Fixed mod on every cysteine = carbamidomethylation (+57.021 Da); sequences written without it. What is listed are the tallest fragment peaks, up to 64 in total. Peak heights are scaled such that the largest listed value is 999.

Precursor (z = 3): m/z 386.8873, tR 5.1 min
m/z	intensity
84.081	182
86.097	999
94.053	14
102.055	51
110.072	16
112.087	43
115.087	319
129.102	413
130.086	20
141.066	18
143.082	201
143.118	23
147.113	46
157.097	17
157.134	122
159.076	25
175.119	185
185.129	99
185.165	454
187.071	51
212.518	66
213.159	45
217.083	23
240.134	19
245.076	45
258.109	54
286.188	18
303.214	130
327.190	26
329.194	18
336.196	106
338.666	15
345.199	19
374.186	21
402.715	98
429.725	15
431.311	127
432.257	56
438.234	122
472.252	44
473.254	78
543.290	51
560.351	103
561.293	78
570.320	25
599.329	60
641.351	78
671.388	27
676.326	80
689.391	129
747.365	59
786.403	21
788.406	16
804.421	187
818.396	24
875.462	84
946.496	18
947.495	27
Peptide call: VLAADEEKRK (low, 50%) or VIAADEEKRK (low, 50%)
The I/L forms fit the peaks equally well.
Neutral mass: 1157.640 Da
Peaks accounted for for the leading candidate:
147.113,y1 +K
303.214,y2 +R
431.311,y3 +K
560.351,y4 +E
689.391,y5 +E
345.199,y5(2+)
804.421,y6 +D
402.715,y6(2+)
875.462,y7 +A
438.234,y7(2+)
946.496,y8 +A
213.159,b2 +VL
129.102,y1-H2O
130.086,y1-NH3
286.188,y2-NH3
671.388,y5-H2O
336.196,y5-H2O(2+)
786.403,y6-H2O
429.725,y7-NH3(2+)
185.165,a2
115.087,internal AA-CO
143.082,internal AA
157.134,internal LA-CO
159.076,internal AD-CO
185.129,internal LA
187.071,internal AD
217.083,internal DE-CO
245.076,internal DE
258.109,internal AAD
543.290,internal EEKR
84.081,immonium K-NH3
86.097,immonium L/I
102.055,immonium E
112.087,immonium R-NH3

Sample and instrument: Species: Hyphomicrobium sp. MC8b. Recorded for this sample: strain: MC8b; material: cells; medium: mineral minimal medium; time: exponential phase; genome: PRJEB40967. Proteolysis was carried out with trypsin. The instrument used was Q Exactive HF.